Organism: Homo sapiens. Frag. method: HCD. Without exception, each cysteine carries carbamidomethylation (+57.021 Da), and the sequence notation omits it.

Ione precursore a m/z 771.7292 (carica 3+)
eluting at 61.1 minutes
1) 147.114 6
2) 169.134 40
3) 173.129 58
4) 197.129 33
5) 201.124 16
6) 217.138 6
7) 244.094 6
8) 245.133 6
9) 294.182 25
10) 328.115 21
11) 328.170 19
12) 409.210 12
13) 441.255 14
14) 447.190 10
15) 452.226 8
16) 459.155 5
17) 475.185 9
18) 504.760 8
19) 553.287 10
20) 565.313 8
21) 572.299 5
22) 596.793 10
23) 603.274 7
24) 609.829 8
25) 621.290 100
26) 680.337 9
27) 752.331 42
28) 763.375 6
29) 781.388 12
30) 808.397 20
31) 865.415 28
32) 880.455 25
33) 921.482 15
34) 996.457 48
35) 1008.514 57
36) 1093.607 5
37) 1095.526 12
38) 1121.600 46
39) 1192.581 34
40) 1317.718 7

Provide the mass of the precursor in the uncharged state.
Multiplying (m/z − 1.00728) by 3 gives a neutral mass of 2312.166 Da.

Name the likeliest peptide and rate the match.
SINELSHVQIPVMLMPDDFK (prob. 99%)

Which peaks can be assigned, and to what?
y(5) = 621.290; a(2) = 173.129; b(9) = 1008.514; y(8) = 996.457; b(10) = 1121.600; y(6) = 752.331; int PV-28 = 169.134; y(10) = 1192.581; int PV = 197.129; y(7) = 865.415; y(2) = 294.182; b(8) = 880.455; int PDD = 328.115; int PVM = 328.170; b(2) = 201.124; int IPVM = 441.255; b(7) = 781.388; y(3) = 409.210; y(9) = 1095.526; y(10)(2+) = 596.793; int PDDF = 475.185; int SHVQ = 452.226; b(11)(2+) = 609.829; b(9)(2+) = 504.760; y(5)-18 = 603.274; b(12) = 1317.718; int NE = 244.094; b(7)-18 = 763.375; int ML-28 = 217.138; int ML = 245.133; y(1) = 147.114; int MPDD = 459.155; a(10) = 1093.607; int PVMLM = 572.299

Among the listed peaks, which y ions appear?
y1, y2, y3, y5, y6, y7, y8, y9 and y10.

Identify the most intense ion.
The identity of the m/z 621.290 peak is y(5): the last 5 residues (PDDFK), charge 1+.